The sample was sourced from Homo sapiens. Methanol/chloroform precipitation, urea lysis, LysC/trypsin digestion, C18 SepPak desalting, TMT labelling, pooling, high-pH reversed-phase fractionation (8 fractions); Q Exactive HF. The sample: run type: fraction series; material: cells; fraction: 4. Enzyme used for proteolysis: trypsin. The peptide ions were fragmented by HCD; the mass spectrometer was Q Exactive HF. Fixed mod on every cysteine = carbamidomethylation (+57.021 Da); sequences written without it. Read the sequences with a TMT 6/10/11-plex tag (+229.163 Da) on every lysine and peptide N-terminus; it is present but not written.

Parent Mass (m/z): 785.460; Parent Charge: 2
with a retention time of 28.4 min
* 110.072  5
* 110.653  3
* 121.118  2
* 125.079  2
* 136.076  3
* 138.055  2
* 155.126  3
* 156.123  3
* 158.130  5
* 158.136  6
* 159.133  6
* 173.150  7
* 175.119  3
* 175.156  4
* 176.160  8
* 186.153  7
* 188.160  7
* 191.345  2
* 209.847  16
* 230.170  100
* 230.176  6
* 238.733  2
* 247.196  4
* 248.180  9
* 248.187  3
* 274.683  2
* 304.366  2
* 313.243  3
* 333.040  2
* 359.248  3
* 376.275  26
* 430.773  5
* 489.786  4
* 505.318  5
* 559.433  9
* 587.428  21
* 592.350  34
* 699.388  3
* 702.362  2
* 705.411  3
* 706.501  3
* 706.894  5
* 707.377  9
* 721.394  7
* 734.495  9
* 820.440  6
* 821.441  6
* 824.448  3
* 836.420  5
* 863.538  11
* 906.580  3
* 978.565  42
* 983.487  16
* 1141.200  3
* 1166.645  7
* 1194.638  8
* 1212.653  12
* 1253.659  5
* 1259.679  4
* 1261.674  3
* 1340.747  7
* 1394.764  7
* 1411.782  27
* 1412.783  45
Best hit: KFEDSEK (prob. 99%)
Modifications: only the fixed ones | Elemental formula: C62[13C]12H119N12[15N]3O21 | Share of listed intensity explained: 52% | Bond coverage: 6 of 6 | Protein: Signal recognition particle receptor subunit alpha (SRPRA, P08240) | Residues: 138-144 | Observed mass: 1568.905 Da | Residues whose order the peaks leave open: none
Ion assignments: tag ion 230.170, y1-NH3+ 359.248, y1+ 376.275, b4++ 489.786, y2+ 505.318, a1+ 559.433, b1+ 587.428, y3+ 592.350, a2+ 706.501, y4+ 707.377, b2+ 734.495, y5+ 836.420, b3+ 863.538, b4+ 978.565, y6+ 983.487, a6+ 1166.645, b6+ 1194.638